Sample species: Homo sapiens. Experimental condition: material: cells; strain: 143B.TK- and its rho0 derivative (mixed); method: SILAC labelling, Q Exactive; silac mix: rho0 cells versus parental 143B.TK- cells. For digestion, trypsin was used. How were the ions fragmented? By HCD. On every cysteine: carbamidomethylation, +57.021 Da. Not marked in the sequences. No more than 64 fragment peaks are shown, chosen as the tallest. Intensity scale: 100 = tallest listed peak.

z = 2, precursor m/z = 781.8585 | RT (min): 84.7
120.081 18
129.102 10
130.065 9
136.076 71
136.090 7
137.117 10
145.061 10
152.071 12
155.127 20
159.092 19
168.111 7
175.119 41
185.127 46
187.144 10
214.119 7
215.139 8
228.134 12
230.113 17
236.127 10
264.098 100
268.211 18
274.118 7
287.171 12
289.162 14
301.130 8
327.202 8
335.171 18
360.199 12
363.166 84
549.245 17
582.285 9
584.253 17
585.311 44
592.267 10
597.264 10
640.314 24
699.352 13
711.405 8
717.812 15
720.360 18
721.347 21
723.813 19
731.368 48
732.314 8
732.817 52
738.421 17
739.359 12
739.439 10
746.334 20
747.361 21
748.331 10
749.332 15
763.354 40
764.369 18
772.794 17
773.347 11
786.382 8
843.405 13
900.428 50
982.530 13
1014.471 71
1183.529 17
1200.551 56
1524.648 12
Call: (+43.01)-GYVWNGGSNPQANR
Posterior probability: 0.99
Mods: carbamylation on the N-terminus | Molecular formula: C66H95N23O22 | Theoretical neutral mass: 1561.7022 Da | Precursor mass error: +0.2 ppm | Explained intensity: 49% | Backbone bonds with an ion: 11 of 13 | Organism: Homo sapiens
What each peak is: y1 = 175.12; y2 = 289.16; y3 = 360.20; y5 = 585.31; y6 = 699.35; y7 = 786.38; y8 = 843.41; y9 = 900.43; y10 = 1014.47; y11 = 1200.55; b2 = 264.10; b3 = 363.17; b4 = 549.25; y11-NH3 = 1183.53; y11-NH3^2+ = 592.27; a3 = 335.17; p-NH3^2+ = 773.35; int GS = 145.06; int WN = 301.13; Imm-Y = 136.08; Imm-W = 159.09